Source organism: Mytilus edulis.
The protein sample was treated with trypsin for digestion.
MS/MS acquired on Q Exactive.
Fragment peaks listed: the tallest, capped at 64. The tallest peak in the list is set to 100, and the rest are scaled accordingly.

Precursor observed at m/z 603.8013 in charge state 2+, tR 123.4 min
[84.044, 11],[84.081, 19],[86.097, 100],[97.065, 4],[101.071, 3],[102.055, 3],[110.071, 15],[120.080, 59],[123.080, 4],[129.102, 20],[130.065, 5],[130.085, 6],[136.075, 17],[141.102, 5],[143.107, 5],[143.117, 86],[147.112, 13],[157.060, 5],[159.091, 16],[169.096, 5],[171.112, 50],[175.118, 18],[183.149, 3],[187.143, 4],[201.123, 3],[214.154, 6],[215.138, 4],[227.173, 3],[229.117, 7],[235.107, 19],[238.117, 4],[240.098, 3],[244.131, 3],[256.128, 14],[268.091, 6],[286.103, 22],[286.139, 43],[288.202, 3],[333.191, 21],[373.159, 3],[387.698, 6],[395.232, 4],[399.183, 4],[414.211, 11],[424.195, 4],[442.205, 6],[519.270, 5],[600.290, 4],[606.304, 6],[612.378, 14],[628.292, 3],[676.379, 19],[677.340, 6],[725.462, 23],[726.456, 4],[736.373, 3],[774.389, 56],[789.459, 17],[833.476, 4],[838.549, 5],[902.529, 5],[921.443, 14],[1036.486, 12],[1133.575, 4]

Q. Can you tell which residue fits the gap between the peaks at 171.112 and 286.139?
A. A gap of 115.027 fits aspartate (D), residue mass 115.027.

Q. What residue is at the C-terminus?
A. Lysine (K).

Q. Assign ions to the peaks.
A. 86.097 = Imm-L/I | 143.117 = a2 | 120.080 = Imm-F | 774.389 = y6 | 171.112 = b2 | 286.139 = b3 | 333.191 = y2 | 129.102 = y1-H2O | 84.081 = Imm-K-NH3 | 159.091 = Imm-W | 256.128 = internal PAS | 147.112 = y1 | 1036.486 = y8 | 229.117 = internal LD | 442.205 = internal PASW | 606.304 = y4 | 677.340 = y5 | 130.085 = y1-NH3 | 387.698 = y6++ | 169.096 = internal PA | 519.270 = y3 | 141.102 = internal PA-CO | 238.117 = internal PAS-H2O | 201.123 = internal LD-CO

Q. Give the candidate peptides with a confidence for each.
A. GLDFPASWWK, confident, 99%

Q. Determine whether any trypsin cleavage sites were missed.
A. The peptide contains none.

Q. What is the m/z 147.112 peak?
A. m/z 147.112 is assigned as y1, that is, the last residue (K), charge 1+.